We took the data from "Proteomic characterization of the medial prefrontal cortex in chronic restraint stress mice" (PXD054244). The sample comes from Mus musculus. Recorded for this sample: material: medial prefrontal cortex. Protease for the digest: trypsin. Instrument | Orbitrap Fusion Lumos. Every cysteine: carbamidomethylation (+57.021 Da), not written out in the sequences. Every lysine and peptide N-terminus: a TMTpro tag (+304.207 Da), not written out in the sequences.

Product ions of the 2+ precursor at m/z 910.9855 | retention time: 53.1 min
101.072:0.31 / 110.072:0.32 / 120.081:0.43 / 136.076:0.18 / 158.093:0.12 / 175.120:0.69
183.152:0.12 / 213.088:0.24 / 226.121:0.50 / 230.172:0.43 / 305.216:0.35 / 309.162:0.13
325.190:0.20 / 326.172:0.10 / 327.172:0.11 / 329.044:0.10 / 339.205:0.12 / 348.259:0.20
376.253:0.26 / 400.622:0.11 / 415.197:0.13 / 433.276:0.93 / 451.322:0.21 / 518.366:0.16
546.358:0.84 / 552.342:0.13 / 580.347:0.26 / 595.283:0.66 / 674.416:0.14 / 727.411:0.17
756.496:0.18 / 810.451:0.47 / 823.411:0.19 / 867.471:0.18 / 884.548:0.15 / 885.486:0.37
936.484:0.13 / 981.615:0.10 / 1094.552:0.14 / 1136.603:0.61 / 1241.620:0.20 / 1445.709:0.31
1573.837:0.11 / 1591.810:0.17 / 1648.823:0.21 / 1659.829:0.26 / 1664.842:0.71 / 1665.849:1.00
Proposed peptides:
- AGFFGTIVEYGAER 0.99
Bonds covered: 7 of 13
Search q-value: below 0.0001
Species: Mus musculus
Observed mass: 1819.956 Da
Ions assigned:
101.072:0.31 ? / 110.072:0.32 ? / 120.081:0.43 Imm-F / 136.076:0.18 Imm-Y / 158.093:0.12 y(1)-NH3+ / 175.120:0.69 y(1)+
183.152:0.12 ? / 213.088:0.24 ? / 226.121:0.50 ? / 230.172:0.43 ? / 305.216:0.35 cleaved tag / 309.162:0.13 ?
325.190:0.20 ? / 326.172:0.10 ? / 327.172:0.11 ? / 329.044:0.10 ? / 339.205:0.12 ? / 348.259:0.20 a(1)+
376.253:0.26 b(1)+ / 400.622:0.11 ? / 415.197:0.13 y(4)-NH3+ / 433.276:0.93 b(2)+ / 451.322:0.21 ? / 518.366:0.16 ?
546.358:0.84 ? / 552.342:0.13 a(3)+ / 580.347:0.26 b(3)+ / 595.283:0.66 y(5)+ / 674.416:0.14 ? / 727.411:0.17 b(4)+
756.496:0.18 ? / 810.451:0.47 ? / 823.411:0.19 ? / 867.471:0.18 b(6)-H2O+ / 884.548:0.15 ? / 885.486:0.37 b(6)+
936.484:0.13 y(8)+ / 981.615:0.10 ? / 1094.552:0.14 y(10)+ / 1136.603:0.61 ? / 1241.620:0.20 y(11)+ / 1445.709:0.31 y(13)+
1573.837:0.11 ? / 1591.810:0.17 ? / 1648.823:0.21 ? / 1659.829:0.26 ? / 1664.842:0.71 ? / 1665.849:1.00 ?